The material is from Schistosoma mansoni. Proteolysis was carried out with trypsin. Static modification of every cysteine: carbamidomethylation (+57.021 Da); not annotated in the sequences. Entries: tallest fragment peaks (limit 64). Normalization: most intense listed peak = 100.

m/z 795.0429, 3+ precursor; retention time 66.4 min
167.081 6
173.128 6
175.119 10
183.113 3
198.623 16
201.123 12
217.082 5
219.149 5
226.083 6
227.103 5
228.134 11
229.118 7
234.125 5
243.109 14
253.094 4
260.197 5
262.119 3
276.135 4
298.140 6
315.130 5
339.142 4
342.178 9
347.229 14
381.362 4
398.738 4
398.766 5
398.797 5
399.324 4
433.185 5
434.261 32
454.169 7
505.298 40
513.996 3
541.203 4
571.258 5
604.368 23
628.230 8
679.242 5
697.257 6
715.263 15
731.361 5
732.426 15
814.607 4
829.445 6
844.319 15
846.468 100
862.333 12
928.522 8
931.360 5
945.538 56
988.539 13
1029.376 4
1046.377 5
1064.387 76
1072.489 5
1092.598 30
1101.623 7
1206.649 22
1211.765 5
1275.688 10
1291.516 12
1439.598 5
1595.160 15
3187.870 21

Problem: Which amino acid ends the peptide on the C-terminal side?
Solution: K (lysine).

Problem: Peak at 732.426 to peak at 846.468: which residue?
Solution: Delta = 114.042; match: asparagine (N) (residue mass 114.043).

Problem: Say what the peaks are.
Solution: 260.197 y2 | 347.229 y3 | 434.261 y4 | 505.298 y5 | 604.368 y6 | 732.426 y7 | 846.468 y8 | 945.538 y9 | 1092.598 y10 | 1206.649 y11 | 339.142 b3 | 454.169 b4 | 541.203 b5 | 628.230 b6 | 715.263 b7 | 862.333 b8 | 1064.387 b10 | 1291.516 b12 | 829.445 y8-17 | 697.257 b7-18 | 844.319 b8-18 | 931.360 b9-18 | 1046.377 b10-18 | 173.128 int(SL-28) | 183.113 int(SL-18) | 201.123 int(SL) | 228.134 int(LN) | 229.118 int(DL) | 234.125 int(NF-28) | 243.109 int(NQ) | 253.094 int(HD) | 262.119 int(NF) | 342.178 int(VNQ)

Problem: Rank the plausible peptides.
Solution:
  NSHDSSSFSDLNFVNQVASSLK	99%

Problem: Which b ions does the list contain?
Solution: b3, b4, b5, b6, b7, b8, b10 and b12.

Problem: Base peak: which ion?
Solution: That peak, m/z 846.468, is y8: the last 8 residues (NQVASSLK), charge 1+.